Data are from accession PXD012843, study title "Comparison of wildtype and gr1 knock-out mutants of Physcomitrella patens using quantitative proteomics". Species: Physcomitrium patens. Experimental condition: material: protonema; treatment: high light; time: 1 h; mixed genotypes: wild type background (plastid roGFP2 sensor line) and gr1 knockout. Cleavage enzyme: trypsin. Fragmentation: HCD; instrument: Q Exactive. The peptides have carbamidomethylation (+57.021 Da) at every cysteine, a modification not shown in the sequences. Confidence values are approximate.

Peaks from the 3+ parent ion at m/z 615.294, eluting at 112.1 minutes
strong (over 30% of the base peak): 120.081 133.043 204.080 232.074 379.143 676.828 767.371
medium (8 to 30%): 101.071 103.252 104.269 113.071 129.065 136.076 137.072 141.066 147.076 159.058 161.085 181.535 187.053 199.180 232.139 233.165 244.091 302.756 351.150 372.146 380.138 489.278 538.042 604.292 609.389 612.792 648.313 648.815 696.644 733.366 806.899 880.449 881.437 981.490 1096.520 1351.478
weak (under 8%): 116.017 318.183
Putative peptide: CAFLGAQDTLYDKEGR (confidence 99%)
Molecular formula: C79H122N22O27S
Intensity explained: 72%
Neutral mass: 1842.860 Da
Order not shown by the fragments: C1-A2, Y11-D12, K13-E14, G15-R16
Assignments:
ion	m/z
a2	204.08
y12++	676.83
b2	232.07
b3	379.14
y6	767.37
imm F	120.08
a1	133.04
y8	981.49
y13++	733.37
y9	1096.52
y4	489.28
y2	232.14
y14++	806.90
imm Q	101.07
imm Y	136.08
int(GA)	129.07
int(QD)	244.09
y7	880.45
y11++ M+1	648.82
y11++	648.31
y10++	612.79
a3	351.15
int(FLG)	318.18